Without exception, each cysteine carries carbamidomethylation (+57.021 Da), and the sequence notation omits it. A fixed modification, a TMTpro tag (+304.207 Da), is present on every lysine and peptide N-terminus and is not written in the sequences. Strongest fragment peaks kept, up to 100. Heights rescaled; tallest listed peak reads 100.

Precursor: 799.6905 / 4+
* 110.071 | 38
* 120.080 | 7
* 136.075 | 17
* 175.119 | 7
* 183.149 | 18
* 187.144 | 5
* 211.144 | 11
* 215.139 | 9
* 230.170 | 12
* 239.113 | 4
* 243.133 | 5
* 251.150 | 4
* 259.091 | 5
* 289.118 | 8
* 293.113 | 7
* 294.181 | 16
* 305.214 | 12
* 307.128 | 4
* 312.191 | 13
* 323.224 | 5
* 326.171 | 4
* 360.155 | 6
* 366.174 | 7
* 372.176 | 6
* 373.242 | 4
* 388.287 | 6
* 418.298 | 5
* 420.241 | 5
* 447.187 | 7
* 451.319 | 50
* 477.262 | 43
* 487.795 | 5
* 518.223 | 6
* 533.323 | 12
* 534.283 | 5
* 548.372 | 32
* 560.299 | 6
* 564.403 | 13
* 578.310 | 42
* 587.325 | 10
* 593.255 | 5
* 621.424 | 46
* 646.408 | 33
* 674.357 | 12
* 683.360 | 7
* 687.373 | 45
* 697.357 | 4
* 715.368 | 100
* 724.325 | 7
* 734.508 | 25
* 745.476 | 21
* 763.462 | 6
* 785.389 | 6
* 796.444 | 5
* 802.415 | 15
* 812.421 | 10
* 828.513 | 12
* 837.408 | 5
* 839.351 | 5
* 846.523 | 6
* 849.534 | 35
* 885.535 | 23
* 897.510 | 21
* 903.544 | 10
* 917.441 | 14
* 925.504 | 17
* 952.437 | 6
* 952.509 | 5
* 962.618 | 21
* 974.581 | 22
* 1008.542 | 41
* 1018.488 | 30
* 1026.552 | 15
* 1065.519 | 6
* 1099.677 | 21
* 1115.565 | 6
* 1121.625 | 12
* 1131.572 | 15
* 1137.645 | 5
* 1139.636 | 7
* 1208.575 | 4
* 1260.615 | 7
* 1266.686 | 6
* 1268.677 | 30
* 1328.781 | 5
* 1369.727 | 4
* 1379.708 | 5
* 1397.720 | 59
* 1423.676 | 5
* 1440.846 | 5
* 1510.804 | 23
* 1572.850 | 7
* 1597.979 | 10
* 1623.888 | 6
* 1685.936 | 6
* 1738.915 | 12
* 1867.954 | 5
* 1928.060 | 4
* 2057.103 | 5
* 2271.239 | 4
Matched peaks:
y1 451.319
y2 564.403
y3 621.424
y4 734.508
y5 849.534
y6 962.618
y7 1099.677
y9 1328.781
y11 1572.850
y12 1685.936
y14 1928.060
y15 2057.103
y17 2271.239
b2 477.262
b3 578.310
b4 715.368
b5 812.421
b6 925.504
b7 1026.552
b8 1139.636
b9 1268.677
b10 1397.720
b11 1510.804
b12 1623.888
b13 1738.915
b14 1867.954
b3-H2O 560.299
b4-H2O 697.357
b7-H2O 1008.542
b8-H2O 1121.625
b10-H2O 1379.708
a4 687.373
a6 897.510
a10 1369.727
PL-CO internal 183.149
LT-CO internal 187.144
PL internal 211.144
LT internal 215.139
TH internal 239.113
LE internal 243.133
HL internal 251.150
EE internal 259.091
PLT-H2O internal 294.181
PLT internal 312.191
HLD internal 366.174
LEE internal 372.176
PLTLEE internal 683.360
immonium H 110.071
intact tag 305.214
Match: GDTHPLTLEEILDETQHLDIGLK
Confidence: confident
Molecular formula: C129[13C]14H233N31[15N]4O46; Precursor mass error: +0.3 ppm; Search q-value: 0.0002; Protein: General transcription factor IIE subunit 2 (Gtf2e2, Q9D902); Protein's organism: Mus musculus
Probable second peptide in the scan: DLLVTGAYEITDQSGGAGGLR/3 at m/z 799.76, with y1 175.119, b2 533.323, y7 587.325, b3 646.408, y8 674.357, b4 745.476, y9 802.415, b5 846.523, b6 903.544, y10 917.441, b7 974.581, y11 1018.488, y12 1131.572, b8 1137.645, y13 1260.615, b9 1266.686, y14 1423.676

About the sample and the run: Sampled organism(s): Mus musculus. Conditions of this sample: material: chondrocytes; extract: total protein (unenriched); fraction: 01. Digestion was done with trypsin. Instrument of acquisition: Orbitrap Fusion Lumos.